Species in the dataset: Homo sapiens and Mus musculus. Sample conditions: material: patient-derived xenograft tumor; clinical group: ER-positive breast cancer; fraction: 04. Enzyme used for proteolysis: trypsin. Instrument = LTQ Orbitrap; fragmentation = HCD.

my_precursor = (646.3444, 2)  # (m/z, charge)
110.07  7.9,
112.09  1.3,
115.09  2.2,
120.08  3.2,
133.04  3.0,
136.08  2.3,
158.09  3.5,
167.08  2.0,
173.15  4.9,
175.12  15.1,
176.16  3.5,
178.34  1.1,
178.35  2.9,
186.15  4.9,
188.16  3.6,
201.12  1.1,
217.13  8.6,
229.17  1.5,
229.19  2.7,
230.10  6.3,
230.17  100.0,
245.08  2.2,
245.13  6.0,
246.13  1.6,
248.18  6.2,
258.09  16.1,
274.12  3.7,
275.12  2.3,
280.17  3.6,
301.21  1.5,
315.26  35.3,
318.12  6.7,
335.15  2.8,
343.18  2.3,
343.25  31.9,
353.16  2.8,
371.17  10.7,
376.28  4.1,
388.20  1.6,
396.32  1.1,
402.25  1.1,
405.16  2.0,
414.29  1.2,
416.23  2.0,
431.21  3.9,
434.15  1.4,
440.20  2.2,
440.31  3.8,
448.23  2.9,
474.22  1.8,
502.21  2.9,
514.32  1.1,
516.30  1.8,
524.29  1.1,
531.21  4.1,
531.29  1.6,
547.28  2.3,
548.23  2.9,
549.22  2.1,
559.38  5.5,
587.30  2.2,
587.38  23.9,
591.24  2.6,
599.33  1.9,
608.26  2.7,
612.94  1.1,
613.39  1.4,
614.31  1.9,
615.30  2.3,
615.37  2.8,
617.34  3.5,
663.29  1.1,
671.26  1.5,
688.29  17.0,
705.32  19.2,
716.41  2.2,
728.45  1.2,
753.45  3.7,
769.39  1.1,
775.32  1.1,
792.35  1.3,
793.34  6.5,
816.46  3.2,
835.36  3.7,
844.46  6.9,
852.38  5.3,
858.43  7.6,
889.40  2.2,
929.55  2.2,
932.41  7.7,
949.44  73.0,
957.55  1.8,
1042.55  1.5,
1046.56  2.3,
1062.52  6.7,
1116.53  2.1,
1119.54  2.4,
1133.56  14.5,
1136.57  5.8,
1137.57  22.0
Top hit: [+229.1629]-LPFPC[+57.0215]LC[+57.0215]R (confidence 0.99)
Chemical formula: C55[13C]4H95N14[15N]O13S2
Monoisotopic mass: 1290.6780 Da
Mass error: -2.9 ppm
Backbone bonds with an ion: 7 of 7
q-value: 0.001
Precursor neutral mass: 1290.674 Da
Order not fixed by the main ion series: none
Peak assignments: 112.09: R-NH3 immonium, 120.08: F immonium, 133.04: C(cam) immonium, 158.09: y1-NH3, 175.12: y1, 217.13: internal-PF-CO, 230.10: internal-PC[+57.0215]-CO, 230.17: whole tag, 245.13: internal-PF, 246.13: internal-C[+57.0215]L-CO, 258.09: internal-PC[+57.0215], 274.12: internal-C[+57.0215]L, 315.26: a1, 318.12: y2-NH3, 335.15: y2, 343.25: b1, 353.16: y5²⁺, 371.17: internal-PC[+57.0215]L, 405.16: internal-FPC[+57.0215], 431.21: y3-NH3, 434.15: internal-C[+57.0215]LC[+57.0215], 440.31: b2, 448.23: y3, 502.21: internal-PFPC[+57.0215], 531.21: internal-PC[+57.0215]LC[+57.0215], 559.38: a3, 587.38: b3, 591.24: y4-NH3, 608.26: y4, 615.30: internal-PFPC[+57.0215]L, 688.29: y5-NH3, 705.32: y5, 775.32: internal-PFPC[+57.0215]LC[+57.0215], 816.46: a5, 835.36: y6-NH3, 844.46: b5, 852.38: y6, 929.55: a6, 932.41: y7-NH3, 949.44: y7, 957.55: b6